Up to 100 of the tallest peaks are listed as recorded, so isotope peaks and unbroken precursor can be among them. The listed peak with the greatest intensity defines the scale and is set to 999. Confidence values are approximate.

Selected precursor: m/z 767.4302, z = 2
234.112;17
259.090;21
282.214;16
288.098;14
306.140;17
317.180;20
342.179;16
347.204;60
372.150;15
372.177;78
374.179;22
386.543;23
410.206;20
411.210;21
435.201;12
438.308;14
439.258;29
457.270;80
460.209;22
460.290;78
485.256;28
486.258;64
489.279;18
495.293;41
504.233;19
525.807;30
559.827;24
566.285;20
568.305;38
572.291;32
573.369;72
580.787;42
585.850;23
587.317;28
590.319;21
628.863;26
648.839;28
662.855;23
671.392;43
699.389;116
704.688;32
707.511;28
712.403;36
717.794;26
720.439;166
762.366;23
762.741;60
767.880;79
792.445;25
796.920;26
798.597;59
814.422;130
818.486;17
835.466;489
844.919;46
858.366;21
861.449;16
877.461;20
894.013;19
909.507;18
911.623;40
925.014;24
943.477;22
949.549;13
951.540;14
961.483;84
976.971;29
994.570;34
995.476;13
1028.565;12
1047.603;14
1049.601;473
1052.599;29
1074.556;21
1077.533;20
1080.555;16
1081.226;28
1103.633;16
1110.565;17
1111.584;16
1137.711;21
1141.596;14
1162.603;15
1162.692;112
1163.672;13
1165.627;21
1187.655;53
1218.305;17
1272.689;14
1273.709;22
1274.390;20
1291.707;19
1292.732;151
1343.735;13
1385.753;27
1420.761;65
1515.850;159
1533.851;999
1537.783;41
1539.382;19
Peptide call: IEEIK(hib)DFLLTAR (0.90)
Mass error: +0.5 ppm | Intensity explained: 59% | Cleavages seen: 9 of 11 | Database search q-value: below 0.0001 | Order not fixed by the main ion series: T10-R12
Interpreted peaks:
347.204,y3
372.177,b3
460.290,y4
485.256,b4
572.291,internal-EIK(hib)D
573.369,y5
590.319,internal-IK(hib)DF
671.392,a5
699.389,b5
720.439,y6
814.422,b6
835.466,y7
943.477,b7-H2O
961.483,b7
1049.601,y8
1074.556,b8
1162.692,y9
1187.655,b9
1273.709,y10-H2O
1291.707,y10
1420.761,y11
1533.851,parent

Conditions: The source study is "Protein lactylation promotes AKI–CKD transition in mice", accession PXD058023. The sample was obtained from Mus musculus. Conditions of this sample: material: kidney. The protein sample was treated with trypsin for digestion. Mass spectrometer used: timsTOF Pro. Fragment peaks have been charge-reduced to 1+ wherever their charge could be determined.